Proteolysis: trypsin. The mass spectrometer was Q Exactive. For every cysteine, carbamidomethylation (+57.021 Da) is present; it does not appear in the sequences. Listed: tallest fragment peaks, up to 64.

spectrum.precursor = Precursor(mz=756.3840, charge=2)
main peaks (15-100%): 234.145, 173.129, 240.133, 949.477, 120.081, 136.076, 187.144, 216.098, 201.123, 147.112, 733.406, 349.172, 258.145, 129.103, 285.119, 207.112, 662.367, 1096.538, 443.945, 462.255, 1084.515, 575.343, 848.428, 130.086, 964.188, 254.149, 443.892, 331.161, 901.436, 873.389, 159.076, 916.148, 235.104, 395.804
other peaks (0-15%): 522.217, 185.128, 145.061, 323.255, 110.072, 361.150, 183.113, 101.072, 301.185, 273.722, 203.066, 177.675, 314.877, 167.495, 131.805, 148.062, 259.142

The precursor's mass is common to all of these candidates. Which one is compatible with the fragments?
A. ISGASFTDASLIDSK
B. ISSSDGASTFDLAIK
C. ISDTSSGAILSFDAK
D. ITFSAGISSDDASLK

ISGASFTDASLIDSK, listed as A.

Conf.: 0.99
Explained peaks:
147.11 → y1
234.15 → y2
349.17 → y3
462.26 → y4
575.34 → y5
662.37 → y6
733.41 → y7
848.43 → y8
949.48 → y9
1096.54 → y10
201.12 → b2
258.15 → b3
129.10 → y1-H2O
130.09 → y1-NH3
331.16 → y3-H2O
183.11 → b2-H2O
240.13 → b3-H2O
173.13 → a2
145.06 → int(SG)
159.08 → int(AS)
203.07 → int(DS)
216.10 → int(SGA)
120.08 → imm. F